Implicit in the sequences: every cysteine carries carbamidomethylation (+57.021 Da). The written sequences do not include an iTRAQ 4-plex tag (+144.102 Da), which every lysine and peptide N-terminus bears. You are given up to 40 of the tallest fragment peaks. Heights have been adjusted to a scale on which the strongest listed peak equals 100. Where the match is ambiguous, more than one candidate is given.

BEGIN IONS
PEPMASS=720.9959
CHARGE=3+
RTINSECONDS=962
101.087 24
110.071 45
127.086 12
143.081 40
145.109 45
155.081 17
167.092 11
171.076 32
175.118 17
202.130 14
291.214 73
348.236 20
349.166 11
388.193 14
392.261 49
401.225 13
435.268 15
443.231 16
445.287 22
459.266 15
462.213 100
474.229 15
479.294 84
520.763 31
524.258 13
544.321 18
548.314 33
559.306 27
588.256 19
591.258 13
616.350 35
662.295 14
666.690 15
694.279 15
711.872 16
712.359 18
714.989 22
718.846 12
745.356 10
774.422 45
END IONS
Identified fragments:
m/z 110.071: imm. H
m/z 145.109: intact tag
m/z 291.214: y1
m/z 392.261: y2
m/z 443.231: y7-H2O(2+)
m/z 462.213: b3
m/z 479.294: y3
m/z 520.763: y8(2+)
m/z 591.258: b4
m/z 616.350: y4
m/z 662.295: b5
m/z 694.279: b12(2+)
m/z 714.989: precursor-H2O(3+)
m/z 774.422: y6
Proposed peptide: MADEAGSEADHEGTHSTK - confident
PTMs: only the fixed ones; Theoretical neutral mass: 2159.9633 Da; Mass error: +1.2 ppm; Share of listed intensity explained: 55%; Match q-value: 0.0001

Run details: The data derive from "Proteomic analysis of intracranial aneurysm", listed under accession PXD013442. Organism: Homo sapiens. Sample conditions: material: brain vessel tissue; groups in itraq mix: control and three intracranial aneurysm subgroups (pooled). The peptides result from digestion with trypsin. The mass spectrometer used was LTQ Orbitrap, with HCD as the fragmentation method.